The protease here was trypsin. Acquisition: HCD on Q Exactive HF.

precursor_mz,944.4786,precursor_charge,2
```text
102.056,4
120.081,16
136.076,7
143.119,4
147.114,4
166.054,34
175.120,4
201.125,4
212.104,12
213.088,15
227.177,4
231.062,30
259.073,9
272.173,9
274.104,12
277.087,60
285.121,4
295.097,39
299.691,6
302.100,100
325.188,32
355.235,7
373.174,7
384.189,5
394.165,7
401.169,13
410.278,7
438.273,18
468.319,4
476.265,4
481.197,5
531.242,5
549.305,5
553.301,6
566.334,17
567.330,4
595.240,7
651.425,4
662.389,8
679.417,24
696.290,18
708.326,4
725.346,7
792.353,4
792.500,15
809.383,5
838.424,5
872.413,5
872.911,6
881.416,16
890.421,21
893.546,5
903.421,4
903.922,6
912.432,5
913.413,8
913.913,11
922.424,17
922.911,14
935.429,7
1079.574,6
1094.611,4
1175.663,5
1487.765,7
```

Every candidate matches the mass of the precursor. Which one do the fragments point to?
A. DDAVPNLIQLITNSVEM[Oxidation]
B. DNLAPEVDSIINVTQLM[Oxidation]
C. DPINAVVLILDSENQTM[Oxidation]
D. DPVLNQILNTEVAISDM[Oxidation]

Answer: A (DDAVPNLIQLITNSVEM[Oxidation]). In terms of matched b and y ions, the counts are 14 for A, 1 for B, 2 for C and 3 for D.

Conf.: high
Annotated peaks:
166.05  y1
295.10  y2
394.17  y3
481.20  y4
595.24  y5
696.29  y6
809.38  y7
1487.77  y13
231.06  b2
302.10  b3
401.17  b4
725.35  b7
838.42  b8
1079.57  b10
277.09  y2-H2O
531.24  y5-CH4SO
792.35  y7-NH3
708.33  b7-NH3
274.10  a3
373.17  a4
212.10  PN internal
227.18  LI internal
325.19  PNL internal
355.24  LIQ internal
438.27  PNLI internal
468.32  LIQL internal
566.33  PNLIQ internal
679.42  PNLIQL internal
102.06  imm(E)